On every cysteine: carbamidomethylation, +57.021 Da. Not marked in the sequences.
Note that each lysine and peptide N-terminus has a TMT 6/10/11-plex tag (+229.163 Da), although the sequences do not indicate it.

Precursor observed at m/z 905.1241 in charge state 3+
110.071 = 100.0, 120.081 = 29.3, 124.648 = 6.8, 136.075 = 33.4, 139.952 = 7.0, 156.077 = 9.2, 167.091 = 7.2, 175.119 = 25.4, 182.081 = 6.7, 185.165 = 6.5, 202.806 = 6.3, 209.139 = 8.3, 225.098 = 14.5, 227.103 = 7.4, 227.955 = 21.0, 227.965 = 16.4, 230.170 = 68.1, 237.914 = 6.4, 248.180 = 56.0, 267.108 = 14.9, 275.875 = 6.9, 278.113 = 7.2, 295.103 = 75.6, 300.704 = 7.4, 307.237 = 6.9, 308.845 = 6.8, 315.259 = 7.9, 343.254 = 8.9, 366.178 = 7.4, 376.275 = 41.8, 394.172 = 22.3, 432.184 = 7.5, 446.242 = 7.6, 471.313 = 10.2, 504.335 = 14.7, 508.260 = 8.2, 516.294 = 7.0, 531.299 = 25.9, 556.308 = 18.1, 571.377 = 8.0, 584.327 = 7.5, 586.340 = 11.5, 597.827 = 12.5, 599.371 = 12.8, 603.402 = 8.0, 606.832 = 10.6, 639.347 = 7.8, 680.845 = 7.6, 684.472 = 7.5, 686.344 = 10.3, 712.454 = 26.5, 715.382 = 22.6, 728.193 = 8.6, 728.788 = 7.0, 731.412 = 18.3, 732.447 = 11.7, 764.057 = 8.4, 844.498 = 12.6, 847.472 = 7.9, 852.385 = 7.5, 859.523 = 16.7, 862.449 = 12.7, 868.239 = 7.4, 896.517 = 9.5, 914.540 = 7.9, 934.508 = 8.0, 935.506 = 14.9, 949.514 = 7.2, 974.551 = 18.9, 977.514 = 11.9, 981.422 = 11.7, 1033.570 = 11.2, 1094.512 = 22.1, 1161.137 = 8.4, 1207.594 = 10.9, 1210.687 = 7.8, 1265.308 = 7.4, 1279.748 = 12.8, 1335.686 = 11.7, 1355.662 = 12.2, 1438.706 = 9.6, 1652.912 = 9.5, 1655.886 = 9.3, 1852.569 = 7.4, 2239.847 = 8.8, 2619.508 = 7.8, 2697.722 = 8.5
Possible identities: {"LQQLFN[Deamidated]HTM[Oxidation]FILEQEEYQR": "99%"}
Elemental formula: C119[13C]4H186N29[15N]O37S | Error: +3.1 ppm | Share of listed intensity explained: 36% | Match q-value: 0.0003 | Neutral mass: 2712.350 Da
Fragment annotation: 110.071 -> imm H; 230.170 -> tag ion; 136.075 -> imm Y; 120.081 -> imm F; 712.454 -> b4; 175.119 -> y1; 1094.512 -> y8; 974.551 -> b6; 556.308 -> b7 2+; 859.523 -> b5; 599.371 -> b3; 597.827 -> b8-H2O 2+; 981.422 -> y7; 1207.594 -> y9; 606.832 -> b8 2+; 471.313 -> b2; 343.254 -> b1; 571.377 -> a3; 315.259 -> a1; 852.385 -> y6

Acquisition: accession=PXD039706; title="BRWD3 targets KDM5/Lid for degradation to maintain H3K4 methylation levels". The biological material was derived from Drosophila melanogaster. Recorded for this sample: material: embryos; time: 18-24 h after egg laying; extract: anti-HA immunoprecipitation; mixed conditions: BRWD3-HA IP and Oregon-R control IP, 3 replicates each. Proteins were digested with trypsin. The instrument in this experiment was Orbitrap Fusion; ions were fragmented by HCD.